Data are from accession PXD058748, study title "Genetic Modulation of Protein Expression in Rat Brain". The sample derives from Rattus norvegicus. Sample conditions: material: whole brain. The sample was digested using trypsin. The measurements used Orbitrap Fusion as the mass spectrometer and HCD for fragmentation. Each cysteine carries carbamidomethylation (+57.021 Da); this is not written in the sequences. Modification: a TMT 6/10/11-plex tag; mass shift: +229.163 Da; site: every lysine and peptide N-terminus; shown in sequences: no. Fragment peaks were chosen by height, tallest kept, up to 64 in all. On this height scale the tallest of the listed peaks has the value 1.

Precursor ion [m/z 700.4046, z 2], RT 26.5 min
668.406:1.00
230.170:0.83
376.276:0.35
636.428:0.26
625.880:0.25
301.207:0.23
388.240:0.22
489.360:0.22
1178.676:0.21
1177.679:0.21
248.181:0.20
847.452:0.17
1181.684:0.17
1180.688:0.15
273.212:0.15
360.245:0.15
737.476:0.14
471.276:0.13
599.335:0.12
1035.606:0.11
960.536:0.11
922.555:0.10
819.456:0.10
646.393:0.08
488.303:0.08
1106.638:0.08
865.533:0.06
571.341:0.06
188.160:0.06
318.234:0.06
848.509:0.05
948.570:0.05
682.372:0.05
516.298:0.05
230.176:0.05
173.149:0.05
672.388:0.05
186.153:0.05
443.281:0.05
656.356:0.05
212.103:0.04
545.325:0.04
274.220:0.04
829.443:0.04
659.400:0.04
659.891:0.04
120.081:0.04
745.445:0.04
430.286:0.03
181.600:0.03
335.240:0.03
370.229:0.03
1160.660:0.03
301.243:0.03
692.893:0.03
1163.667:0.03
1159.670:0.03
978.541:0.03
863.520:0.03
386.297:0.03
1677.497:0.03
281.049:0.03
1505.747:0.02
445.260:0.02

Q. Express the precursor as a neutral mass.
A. In daltons, 1398.795, from (m/z − 1.00728) × 2.

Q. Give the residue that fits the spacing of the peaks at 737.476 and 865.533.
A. Spacing 128.057 -> glutamine (Q), residue mass 128.059.

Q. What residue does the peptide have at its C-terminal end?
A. The residue is lysine (K).

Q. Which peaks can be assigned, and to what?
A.
  376.276 y1 +K
  489.360 y2 +L
  636.428 y3 +F
  737.476 y4 +T
  865.533 y5 +Q
  301.207 b1 +A
  388.240 b2 +S
  848.509 y5-17
  948.570 y6-64
  1035.606 y7-64
  370.229 b2-18
  471.276 b3-64
  599.335 b4-64
  847.452 b6-64
  960.536 b7-64
  273.212 a1
  360.245 a2
  668.406 p-64^2
  120.081 Imm-F
  230.170 tag ion

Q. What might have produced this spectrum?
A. ASM[Oxidation]QTFLK (99%)